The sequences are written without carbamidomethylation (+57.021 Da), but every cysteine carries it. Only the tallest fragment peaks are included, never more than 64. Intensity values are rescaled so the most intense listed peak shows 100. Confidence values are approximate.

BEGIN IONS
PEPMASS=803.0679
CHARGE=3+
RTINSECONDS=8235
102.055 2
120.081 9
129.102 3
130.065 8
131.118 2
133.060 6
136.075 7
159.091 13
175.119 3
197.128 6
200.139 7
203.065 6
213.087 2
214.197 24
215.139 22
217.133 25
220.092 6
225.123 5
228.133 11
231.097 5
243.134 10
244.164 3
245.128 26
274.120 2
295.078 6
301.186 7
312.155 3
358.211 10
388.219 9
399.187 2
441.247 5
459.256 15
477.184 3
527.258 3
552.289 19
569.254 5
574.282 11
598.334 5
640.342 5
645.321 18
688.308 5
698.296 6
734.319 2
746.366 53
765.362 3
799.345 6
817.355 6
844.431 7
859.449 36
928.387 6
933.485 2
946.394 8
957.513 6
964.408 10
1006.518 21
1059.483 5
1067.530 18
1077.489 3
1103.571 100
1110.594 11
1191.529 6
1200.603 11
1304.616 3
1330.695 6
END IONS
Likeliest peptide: ELSSSTETEINLPFITADASGPK, 99%
Modified residues: none | Formula: C104H167N25O40 | Monoisotopic mass: 2406.1802 Da | Precursor mass error: +0.7 ppm | Residues the ladder does not order: E1-L2, S3-E7, T8-E9, P22-K23
Matched peaks:
mz,ion
102.055,a1
120.081,F immonium
129.102,y1-H2O
200.139,int IN-CO
213.087,int TE-H2O
215.139,a2
217.133,int PF-CO
225.123,b2-H2O
228.133,int IN
231.097,int TE
243.134,b2
244.164,y2
245.128,int PF
301.186,y3
312.155,b3-H2O
358.211,int LPF
388.219,y4
399.187,b4-H2O
441.247,y5-H2O
459.256,y5
552.289,y11²⁺
574.282,y6
645.321,y7
734.319,b7
746.366,y8
817.355,b8-H2O
859.449,y9
946.394,b9-H2O
964.408,b9
1006.518,y10
1059.483,b10-H2O
1077.489,b10
1103.571,y11
1191.529,b11
1304.616,b12
1330.695,y13

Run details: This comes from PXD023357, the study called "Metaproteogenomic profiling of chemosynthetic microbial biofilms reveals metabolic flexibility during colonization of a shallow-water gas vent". Experimental condition: organism: microbial mat metagenome (Epsilon- and Gammaproteobacteria); material: filamentous microbial biofilm; setting: shallow-water marine gas vent, about 3 m depth; extract: total protein, Laemmli buffer and urea, in-gel trypsin digest; method: label-free nanoLC-MS/MS, C18, Q Exactive HF, data-dependent acquisition. Digestion protease: trypsin.